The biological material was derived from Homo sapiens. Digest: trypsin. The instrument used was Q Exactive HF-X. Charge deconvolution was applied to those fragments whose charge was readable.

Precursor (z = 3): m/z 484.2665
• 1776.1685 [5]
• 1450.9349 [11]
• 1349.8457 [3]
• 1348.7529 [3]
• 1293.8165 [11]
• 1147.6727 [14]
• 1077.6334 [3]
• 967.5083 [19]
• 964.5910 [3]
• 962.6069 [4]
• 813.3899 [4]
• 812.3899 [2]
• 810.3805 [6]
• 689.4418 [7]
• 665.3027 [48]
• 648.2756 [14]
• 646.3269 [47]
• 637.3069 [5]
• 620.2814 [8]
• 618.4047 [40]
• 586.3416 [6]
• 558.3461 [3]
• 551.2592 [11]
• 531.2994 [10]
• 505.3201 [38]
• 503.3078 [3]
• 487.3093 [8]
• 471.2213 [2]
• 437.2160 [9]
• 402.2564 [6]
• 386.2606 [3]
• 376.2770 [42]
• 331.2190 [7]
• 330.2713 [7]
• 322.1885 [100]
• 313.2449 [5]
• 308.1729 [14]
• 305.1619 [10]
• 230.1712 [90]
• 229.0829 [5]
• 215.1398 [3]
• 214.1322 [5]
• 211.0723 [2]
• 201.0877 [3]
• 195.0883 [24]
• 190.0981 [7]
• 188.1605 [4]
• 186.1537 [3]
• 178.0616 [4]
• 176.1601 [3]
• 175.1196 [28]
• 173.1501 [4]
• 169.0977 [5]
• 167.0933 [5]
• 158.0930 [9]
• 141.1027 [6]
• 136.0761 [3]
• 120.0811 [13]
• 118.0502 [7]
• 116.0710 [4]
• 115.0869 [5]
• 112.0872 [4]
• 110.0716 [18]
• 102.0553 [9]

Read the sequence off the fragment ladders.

The precursor has m/z 484.2665 and charge 3+, which gives a neutral mass of 1449.778 Da.

y ions in order from the C-terminus, measured from water plus a proton (19.018):
y1 376.2770: +357.2592 = K(+229.16)
y2 505.3201: +129.0431 = E
y3 618.4047: +113.0846 = L/I
y4 689.4418: +71.0371 = A
MH+ - last y ion: 761.34 = a gap of unknown composition

b series (read from the N-terminus; start 1.007, a proton):
b2 195.0883: +194.0810 = possibly G + H (order not shown)
b3 308.1729: +113.0846 = L/I
b4 437.2160: +129.0431 = E
b5 551.2592: +114.0432 = N
b6 665.3027: +114.0435 = N

b 665.3027 plus y 689.4418 differs from the neutral mass plus two protons by 97.05 = P

Sequence with mass gaps: <gap 194.0810>LENNPALEK(+229.16). L = Leu or Ile.

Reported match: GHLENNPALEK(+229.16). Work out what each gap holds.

Gap 194.0810 -> GH (194.080)
Whole peptide: calculated 1449.778 Da, measured 1449.778.

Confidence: confident
Explained peaks: 102.0553 Imm-E; 110.0716 Imm-H; 167.0933 a2; 195.0883 b2; 230.1712 intact tag; 308.1729 b3; 376.2770 y1; 437.2160 b4; 471.2213 int(LENN); 487.3093 y2-H2O; 505.3201 y2; 551.2592 b5; 618.4047 y3; 637.3069 a6; 648.2756 b6-NH3; 665.3027 b6; 689.4418 y4